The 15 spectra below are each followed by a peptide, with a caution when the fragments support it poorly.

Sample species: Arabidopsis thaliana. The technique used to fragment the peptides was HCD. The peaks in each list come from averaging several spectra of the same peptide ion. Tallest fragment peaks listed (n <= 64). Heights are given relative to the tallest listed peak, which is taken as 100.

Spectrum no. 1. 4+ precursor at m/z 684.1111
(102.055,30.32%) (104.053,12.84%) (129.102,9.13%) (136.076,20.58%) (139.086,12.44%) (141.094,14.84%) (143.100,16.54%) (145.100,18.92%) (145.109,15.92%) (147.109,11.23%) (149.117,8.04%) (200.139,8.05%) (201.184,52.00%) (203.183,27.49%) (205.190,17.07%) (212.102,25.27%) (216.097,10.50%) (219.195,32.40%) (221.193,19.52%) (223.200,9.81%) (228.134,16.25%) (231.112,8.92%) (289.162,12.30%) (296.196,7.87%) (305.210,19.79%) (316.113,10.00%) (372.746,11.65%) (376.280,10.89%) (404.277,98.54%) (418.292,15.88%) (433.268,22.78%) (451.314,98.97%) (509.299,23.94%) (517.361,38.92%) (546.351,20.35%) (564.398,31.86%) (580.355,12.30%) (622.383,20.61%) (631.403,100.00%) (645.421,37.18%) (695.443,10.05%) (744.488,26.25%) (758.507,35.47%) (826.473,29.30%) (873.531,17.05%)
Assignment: [iTRAQ8plex]-VLNLEEGGAFTNSSAEDMLK[iTRAQ8plex]
Probability correct: 0.90
Monoisotopic mass: 2732.4152 Da | Bonds covered: 8 of 19
Explained peaks: [(631.403, "b3"), (451.314, "y1"), (404.277, "b1"), (517.361, "b2"), (564.398, "y2"), (102.055, "imm(E)"), (744.488, "b4"), (305.210, "cleaved tag"), (873.531, "b5"), (228.134, "int(LN)"), (104.053, "imm(M)"), (376.280, "a1"), (216.097, "int(TN)"), (695.443, "y3"), (316.113, "int(EEG)"), (200.139, "int(LN-28)")]

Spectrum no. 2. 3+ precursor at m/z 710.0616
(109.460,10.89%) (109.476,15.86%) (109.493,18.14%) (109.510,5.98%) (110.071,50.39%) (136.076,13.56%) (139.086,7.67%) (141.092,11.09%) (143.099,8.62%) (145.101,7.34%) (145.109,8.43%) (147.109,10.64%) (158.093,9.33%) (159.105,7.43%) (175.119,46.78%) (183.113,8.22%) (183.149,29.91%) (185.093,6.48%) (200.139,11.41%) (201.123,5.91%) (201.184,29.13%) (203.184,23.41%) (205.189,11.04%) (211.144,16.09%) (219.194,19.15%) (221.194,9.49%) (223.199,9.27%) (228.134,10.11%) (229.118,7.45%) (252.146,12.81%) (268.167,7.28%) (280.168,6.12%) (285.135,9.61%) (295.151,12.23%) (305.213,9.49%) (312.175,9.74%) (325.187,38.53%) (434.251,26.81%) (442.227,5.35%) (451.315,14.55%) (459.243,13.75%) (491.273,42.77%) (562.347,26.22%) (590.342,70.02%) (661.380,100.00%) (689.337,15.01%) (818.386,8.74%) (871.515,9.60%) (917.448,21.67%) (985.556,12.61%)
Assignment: [iTRAQ8plex]-EGVAPINLIVETEFHR
Probability correct: 0.99
Monoisotopic mass: 2127.1631 Da | Bonds covered: 12 of 15
Explained peaks: [(661.380, "b4"), (590.342, "b3"), (110.071, "imm(H)"), (175.119, "y1"), (491.273, "b2"), (325.187, "int(PIN)"), (183.149, "int(PI-28)"), (434.251, "b1"), (562.347, "a3"), (917.448, "y7"), (211.144, "int(PI)"), (689.337, "y5"), (459.243, "y3"), (985.556, "b7"), (295.151, "y2-17"), (200.139, "int(IN-28)"), (228.134, "int(IN)"), (312.175, "y2"), (285.135, "int(FH)"), (871.515, "b6"), (305.213, "cleaved tag"), (158.093, "y1-17"), (818.386, "y6"), (229.118, "int(VE)"), (268.167, "int(VAP)"), (201.123, "int(VE-28)"), (442.227, "y3-17")]

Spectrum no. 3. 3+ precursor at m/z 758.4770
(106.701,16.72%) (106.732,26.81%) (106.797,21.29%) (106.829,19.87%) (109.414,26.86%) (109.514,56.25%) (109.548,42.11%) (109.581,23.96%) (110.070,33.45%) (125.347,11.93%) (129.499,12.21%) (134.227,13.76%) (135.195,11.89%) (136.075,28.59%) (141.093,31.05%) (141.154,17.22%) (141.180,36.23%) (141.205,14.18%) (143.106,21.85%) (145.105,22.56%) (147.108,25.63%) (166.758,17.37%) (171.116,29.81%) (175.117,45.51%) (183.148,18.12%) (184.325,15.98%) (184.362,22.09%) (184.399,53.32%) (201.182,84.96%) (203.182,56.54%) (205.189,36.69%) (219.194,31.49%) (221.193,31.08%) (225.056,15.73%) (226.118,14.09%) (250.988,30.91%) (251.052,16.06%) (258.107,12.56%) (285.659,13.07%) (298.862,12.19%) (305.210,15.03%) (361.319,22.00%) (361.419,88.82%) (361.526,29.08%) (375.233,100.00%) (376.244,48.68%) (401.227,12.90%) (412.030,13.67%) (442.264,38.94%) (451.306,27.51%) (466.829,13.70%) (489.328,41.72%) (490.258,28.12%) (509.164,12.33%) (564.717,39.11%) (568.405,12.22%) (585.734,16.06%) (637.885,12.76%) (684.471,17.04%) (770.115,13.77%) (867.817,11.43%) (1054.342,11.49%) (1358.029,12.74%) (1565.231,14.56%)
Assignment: [iTRAQ8plex]-ALIK[iTRAQ8plex]PLQQVLAN[Deamidated]SLR
Probability correct: 0.85
Monoisotopic mass: 2272.4092 Da | Bonds covered: 5 of 14
Explained peaks: [(375.233, "y3"), (376.244, "b1"), (175.117, "y1"), (489.328, "b2"), (490.258, "y4"), (305.210, "cleaved tag")]

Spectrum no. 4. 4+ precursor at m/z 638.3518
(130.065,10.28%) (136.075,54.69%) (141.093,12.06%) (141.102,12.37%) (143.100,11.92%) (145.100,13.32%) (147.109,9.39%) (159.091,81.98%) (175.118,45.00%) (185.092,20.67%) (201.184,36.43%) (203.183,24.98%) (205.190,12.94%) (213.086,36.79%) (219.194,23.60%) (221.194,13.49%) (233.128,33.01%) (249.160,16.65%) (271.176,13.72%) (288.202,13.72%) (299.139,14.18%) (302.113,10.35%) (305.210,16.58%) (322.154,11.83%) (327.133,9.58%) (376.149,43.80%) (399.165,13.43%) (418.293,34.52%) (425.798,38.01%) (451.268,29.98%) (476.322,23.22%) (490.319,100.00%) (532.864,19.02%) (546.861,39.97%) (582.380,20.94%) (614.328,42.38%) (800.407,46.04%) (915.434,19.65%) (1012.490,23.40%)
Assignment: [iTRAQ8plex]-LK[iTRAQ8plex]ELAPYDPDWYYIR
Probability correct: 0.99
Monoisotopic mass: 2549.3780 Da | Bonds covered: 12 of 14
Explained peaks: [(490.319, "b3^2"), (159.091, "imm(W)"), (136.075, "imm(Y)"), (800.407, "y5"), (175.118, "y1"), (376.149, "int(PYD)"), (614.328, "y4"), (546.861, "b4^2"), (425.798, "b2^2"), (213.086, "int(DP)"), (418.293, "b1"), (451.268, "y3"), (1012.490, "y7"), (582.380, "b5^2"), (185.092, "int(DP-28)"), (915.434, "y6"), (305.210, "cleaved tag"), (299.139, "int(YY-28)"), (271.176, "y2-17"), (288.202, "y2"), (399.165, "int(PDW)"), (302.113, "int(DW)"), (327.133, "int(YY)")]

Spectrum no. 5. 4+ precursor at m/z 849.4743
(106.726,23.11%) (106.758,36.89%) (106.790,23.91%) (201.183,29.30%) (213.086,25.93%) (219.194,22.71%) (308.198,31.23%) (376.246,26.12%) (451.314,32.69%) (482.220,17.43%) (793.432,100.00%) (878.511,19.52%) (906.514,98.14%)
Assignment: [iTRAQ8plex]-ATTTNLPPLLPDSSIVPFTAMQSAVSK[iTRAQ8plex]
Probability correct: 0.60
Explained peaks: [(793.432, "b5"), (906.514, "b6"), (451.314, "y1"), (308.198, "int(LPP)"), (376.246, "b1"), (213.086, "int(PD)")]

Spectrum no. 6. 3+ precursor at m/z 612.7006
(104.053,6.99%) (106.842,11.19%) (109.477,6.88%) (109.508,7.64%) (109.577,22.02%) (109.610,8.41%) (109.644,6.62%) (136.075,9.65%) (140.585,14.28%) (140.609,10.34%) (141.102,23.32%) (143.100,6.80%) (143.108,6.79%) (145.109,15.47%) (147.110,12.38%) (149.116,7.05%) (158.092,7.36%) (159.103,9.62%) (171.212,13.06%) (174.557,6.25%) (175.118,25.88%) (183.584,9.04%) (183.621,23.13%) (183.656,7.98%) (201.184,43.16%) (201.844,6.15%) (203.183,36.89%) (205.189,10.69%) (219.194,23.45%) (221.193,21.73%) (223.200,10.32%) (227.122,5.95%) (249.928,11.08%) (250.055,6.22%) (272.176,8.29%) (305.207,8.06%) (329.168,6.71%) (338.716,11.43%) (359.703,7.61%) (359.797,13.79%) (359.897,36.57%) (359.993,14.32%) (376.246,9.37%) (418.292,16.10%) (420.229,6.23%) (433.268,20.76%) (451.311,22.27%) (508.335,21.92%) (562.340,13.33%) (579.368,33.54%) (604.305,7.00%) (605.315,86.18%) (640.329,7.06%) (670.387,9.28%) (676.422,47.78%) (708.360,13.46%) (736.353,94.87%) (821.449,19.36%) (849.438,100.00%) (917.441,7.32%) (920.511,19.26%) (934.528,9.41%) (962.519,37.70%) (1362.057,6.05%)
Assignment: [iTRAQ8plex]-QGDMLLVVPAGK[iTRAQ8plex]
Probability correct: 0.99
Monoisotopic mass: 1835.0800 Da | Bonds covered: 9 of 11
Explained peaks: [(849.438, "b5"), (736.353, "b4"), (605.315, "b3"), (676.422, "y4"), (962.519, "b6"), (579.368, "y3"), (451.311, "y1"), (508.335, "y2"), (433.268, "b1"), (821.449, "a5"), (708.360, "a4"), (562.340, "y3-17"), (338.716, "y4^2"), (934.528, "a6"), (305.207, "cleaved tag"), (104.053, "imm(M)")]

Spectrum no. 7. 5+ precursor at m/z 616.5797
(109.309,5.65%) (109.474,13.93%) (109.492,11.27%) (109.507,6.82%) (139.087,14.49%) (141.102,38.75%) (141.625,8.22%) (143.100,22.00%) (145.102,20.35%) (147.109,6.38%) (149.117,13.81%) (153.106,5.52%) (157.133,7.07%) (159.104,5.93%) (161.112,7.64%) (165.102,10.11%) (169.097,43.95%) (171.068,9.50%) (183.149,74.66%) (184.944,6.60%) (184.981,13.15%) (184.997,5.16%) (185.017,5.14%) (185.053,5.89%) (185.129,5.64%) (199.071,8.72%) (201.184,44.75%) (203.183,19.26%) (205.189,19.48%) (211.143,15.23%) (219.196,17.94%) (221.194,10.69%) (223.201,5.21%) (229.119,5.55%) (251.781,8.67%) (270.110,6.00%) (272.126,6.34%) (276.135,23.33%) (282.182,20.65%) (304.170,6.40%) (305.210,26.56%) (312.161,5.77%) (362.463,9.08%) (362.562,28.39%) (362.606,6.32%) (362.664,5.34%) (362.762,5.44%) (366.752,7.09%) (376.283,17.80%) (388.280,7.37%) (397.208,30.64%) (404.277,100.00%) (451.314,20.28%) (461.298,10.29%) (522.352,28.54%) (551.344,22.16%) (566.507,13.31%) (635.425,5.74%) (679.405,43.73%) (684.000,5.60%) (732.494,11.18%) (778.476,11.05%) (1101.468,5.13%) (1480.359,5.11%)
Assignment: [iTRAQ8plex]-VFQVVGDALK[iTRAQ8plex]PALDTALPIAK[iTRAQ8plex]
Probability correct: 0.90
Monoisotopic mass: 3077.8621 Da | Bonds covered: 8 of 20
Explained peaks: [(404.277, "b1"), (679.405, "b3"), (397.208, "int(PALD)"), (522.352, "y2"), (305.210, "cleaved tag"), (551.344, "b2"), (282.182, "int(PAL)"), (451.314, "y1"), (376.283, "a1"), (732.494, "y4"), (778.476, "b4"), (366.752, "y4^2"), (272.126, "int(VGD)"), (635.425, "y3")]

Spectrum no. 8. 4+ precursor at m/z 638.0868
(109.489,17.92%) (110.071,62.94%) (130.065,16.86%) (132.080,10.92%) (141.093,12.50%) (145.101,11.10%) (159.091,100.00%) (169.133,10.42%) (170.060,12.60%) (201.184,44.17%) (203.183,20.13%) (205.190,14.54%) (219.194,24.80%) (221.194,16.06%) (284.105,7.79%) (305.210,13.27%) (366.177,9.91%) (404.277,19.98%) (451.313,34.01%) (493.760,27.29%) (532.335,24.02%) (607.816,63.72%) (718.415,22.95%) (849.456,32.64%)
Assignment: [iTRAQ8plex]-VQWMHIDMAGPVWNEK[iTRAQ8plex]
Probability correct: 0.90
Monoisotopic mass: 2548.3180 Da | Bonds covered: 7 of 15
Explained peaks: [(159.091, "imm(W)"), (607.816, "b7^2"), (110.071, "imm(H)"), (451.313, "y1"), (849.456, "b4"), (493.760, "b5^2"), (532.335, "b2"), (718.415, "b3"), (404.277, "b1"), (305.210, "cleaved tag"), (366.177, "int(HID)")]

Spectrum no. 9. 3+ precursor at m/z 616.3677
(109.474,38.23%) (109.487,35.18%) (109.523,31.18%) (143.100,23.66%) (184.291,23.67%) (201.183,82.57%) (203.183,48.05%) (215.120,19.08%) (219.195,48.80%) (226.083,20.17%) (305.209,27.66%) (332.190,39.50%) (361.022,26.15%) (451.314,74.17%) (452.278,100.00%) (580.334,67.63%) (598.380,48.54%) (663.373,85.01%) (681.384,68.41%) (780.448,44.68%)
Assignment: [iTRAQ8plex]-FQTVLNELFK[iTRAQ8plex]
Probability correct: 0.99
Monoisotopic mass: 1846.0814 Da | Bonds covered: 6 of 9
Explained peaks: [(452.278, "b1"), (663.373, "b3-18"), (451.314, "y1"), (681.384, "b3"), (580.334, "b2"), (598.380, "y2"), (780.448, "b4"), (305.209, "cleaved tag")]

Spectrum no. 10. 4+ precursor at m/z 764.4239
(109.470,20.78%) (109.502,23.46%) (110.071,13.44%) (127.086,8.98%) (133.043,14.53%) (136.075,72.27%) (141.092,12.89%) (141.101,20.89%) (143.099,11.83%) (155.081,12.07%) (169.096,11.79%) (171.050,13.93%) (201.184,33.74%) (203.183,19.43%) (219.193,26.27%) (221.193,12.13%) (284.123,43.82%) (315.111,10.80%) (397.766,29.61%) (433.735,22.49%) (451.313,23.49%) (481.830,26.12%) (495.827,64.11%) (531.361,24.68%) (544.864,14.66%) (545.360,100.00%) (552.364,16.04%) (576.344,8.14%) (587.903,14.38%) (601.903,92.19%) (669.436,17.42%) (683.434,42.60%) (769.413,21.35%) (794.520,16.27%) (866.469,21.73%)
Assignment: [iTRAQ8plex]-GK[iTRAQ8plex]PVVLYFYPADETPGC[Carbamidomethyl]TK[iTRAQ8plex]
Probability correct: 0.99
Monoisotopic mass: 3053.6664 Da | Bonds covered: 9 of 18
Explained peaks: [(545.360, "b5^2"), (601.903, "b6^2"), (136.075, "imm(Y)"), (495.827, "b4^2"), (284.123, "int(PAD)"), (683.434, "b7^2"), (397.766, "b2^2"), (451.313, "y1"), (433.735, "y5^2"), (866.469, "y5"), (769.413, "y4"), (141.101, "int(PA-28)"), (794.520, "b2"), (552.364, "y2"), (133.043, "imm(C(cam))"), (155.081, "int(PG)"), (169.096, "int(PA)"), (315.111, "int(PGC[Carbamidomethyl])"), (127.086, "int(PG-28)")]

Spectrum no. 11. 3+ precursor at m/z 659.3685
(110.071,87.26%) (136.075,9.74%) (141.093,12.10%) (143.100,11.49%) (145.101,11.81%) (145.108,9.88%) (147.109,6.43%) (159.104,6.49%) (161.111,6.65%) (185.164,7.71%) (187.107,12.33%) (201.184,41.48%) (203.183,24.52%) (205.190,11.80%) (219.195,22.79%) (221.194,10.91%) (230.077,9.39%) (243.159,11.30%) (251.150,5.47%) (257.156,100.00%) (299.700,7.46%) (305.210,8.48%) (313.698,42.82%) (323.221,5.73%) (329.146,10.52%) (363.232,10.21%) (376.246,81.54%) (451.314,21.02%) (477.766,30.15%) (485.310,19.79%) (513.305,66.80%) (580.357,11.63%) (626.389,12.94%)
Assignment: [iTRAQ8plex]-AHLVNDVEDVEK[iTRAQ8plex]
Probability correct: 0.99
Monoisotopic mass: 1975.0836 Da | Bonds covered: 7 of 11
Explained peaks: [(257.156, "b2^2"), (110.071, "imm(H)"), (376.246, "b1"), (513.305, "b2"), (313.698, "b3^2"), (477.766, "b6^2"), (451.314, "y1"), (485.310, "a2"), (626.389, "b3"), (580.357, "y2"), (329.146, "int(VND)"), (363.232, "b4^2"), (230.077, "int(ND)"), (305.210, "cleaved tag"), (251.150, "int(HL)")]

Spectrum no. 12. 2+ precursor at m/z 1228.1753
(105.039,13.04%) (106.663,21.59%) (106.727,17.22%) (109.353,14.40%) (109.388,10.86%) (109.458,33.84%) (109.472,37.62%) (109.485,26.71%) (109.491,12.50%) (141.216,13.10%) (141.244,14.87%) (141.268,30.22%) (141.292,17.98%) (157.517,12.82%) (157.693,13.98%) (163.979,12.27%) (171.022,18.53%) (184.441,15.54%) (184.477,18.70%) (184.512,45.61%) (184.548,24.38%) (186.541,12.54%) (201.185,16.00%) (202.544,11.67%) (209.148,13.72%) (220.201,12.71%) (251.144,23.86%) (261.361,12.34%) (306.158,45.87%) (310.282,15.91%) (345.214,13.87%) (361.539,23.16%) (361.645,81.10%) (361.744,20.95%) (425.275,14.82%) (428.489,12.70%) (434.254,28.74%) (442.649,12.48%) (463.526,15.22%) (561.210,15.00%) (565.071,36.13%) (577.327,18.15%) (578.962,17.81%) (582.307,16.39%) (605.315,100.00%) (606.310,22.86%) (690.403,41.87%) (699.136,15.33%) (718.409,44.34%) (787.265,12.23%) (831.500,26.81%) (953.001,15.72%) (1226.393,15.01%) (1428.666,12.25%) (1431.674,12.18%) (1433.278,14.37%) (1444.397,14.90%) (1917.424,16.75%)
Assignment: [iTRAQ8plex]-EGNLIWPLLLDNVRPDMR
Probability correct: 0.90
Monoisotopic mass: 2454.3360 Da | Bonds covered: 5 of 17
Explained peaks: [(605.315, "b3"), (306.158, "y2"), (718.409, "b4"), (690.403, "a4"), (434.254, "b1"), (831.500, "b5"), (606.310, "y10-17^2"), (577.327, "a3")]

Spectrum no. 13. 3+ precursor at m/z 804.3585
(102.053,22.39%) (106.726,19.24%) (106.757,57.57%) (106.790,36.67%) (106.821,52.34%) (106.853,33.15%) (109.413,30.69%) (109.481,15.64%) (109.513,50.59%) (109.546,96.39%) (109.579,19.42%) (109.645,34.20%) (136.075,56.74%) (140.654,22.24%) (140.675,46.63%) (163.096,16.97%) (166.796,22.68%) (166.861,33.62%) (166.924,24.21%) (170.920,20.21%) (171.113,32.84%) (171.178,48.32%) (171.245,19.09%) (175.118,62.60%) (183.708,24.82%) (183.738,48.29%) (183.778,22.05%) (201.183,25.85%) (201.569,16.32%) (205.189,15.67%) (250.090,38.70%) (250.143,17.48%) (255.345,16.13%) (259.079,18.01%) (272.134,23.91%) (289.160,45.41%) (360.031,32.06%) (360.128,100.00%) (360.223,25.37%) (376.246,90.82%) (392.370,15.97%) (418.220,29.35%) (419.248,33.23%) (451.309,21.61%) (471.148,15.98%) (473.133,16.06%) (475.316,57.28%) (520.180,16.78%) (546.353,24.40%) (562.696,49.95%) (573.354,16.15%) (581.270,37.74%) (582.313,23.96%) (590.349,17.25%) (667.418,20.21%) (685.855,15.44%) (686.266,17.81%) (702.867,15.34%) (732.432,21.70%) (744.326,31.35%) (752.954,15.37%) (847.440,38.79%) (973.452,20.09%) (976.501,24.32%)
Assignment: [iTRAQ8plex]-AVAADDEEM[Oxidation]DATQYYENR
Probability correct: 0.99
Monoisotopic mass: 2410.0538 Da | Bonds covered: 11 of 17
Explained peaks: [(376.246, "b1"), (175.118, "y1"), (475.316, "b2"), (136.075, "imm(Y)"), (289.160, "y2"), (847.440, "b6"), (581.270, "y4"), (744.326, "y5"), (546.353, "b3"), (976.501, "b7"), (272.134, "y2-17"), (102.053, "imm(E)"), (732.432, "b5"), (973.452, "y7")]

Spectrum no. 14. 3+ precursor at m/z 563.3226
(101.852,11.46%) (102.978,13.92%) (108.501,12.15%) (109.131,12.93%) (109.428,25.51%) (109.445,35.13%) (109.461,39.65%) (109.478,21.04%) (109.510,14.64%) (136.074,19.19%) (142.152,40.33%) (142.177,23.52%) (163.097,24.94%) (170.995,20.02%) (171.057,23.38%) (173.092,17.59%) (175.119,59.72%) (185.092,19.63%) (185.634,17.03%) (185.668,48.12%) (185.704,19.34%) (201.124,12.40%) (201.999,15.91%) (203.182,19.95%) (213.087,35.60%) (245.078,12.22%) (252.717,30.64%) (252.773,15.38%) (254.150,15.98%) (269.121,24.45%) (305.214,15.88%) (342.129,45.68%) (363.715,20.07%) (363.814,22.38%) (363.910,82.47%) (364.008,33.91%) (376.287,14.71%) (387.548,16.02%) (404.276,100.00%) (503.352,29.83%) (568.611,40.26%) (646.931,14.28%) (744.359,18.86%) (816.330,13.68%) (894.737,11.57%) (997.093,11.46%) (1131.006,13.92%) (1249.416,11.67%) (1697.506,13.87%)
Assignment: [iTRAQ8plex]-VVATAVVPDEVER
Probability correct: 0.90
Monoisotopic mass: 1686.9459 Da | Bonds covered: 4 of 12
Explained peaks: [(404.276, "b1"), (175.119, "y1"), (503.352, "b2"), (744.359, "y6"), (305.214, "cleaved tag"), (376.287, "a1")]

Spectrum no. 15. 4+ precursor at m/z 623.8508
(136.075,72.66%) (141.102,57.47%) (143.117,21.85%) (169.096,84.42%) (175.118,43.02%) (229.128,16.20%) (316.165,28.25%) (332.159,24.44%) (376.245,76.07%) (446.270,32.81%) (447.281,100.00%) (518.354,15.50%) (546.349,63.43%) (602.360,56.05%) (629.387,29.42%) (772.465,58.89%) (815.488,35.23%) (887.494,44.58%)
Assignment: [iTRAQ8plex]-AAVTPAFAPAYAGIN[Deamidated]GLGVSLAR
Probability correct: 0.90
Monoisotopic mass: 2491.3742 Da | Bonds covered: 9 of 22
Explained peaks: [(447.281, "b2"), (169.096, "int(PA)"), (376.245, "b1"), (136.075, "imm(Y)"), (546.349, "b3"), (772.465, "y8"), (141.102, "int(PA-28)"), (602.360, "y6"), (887.494, "y9"), (175.118, "y1"), (815.488, "b6"), (446.270, "y4"), (629.387, "b4-18"), (316.165, "int(PAF)"), (332.159, "int(PAY)"), (229.128, "y2-17"), (518.354, "a3")]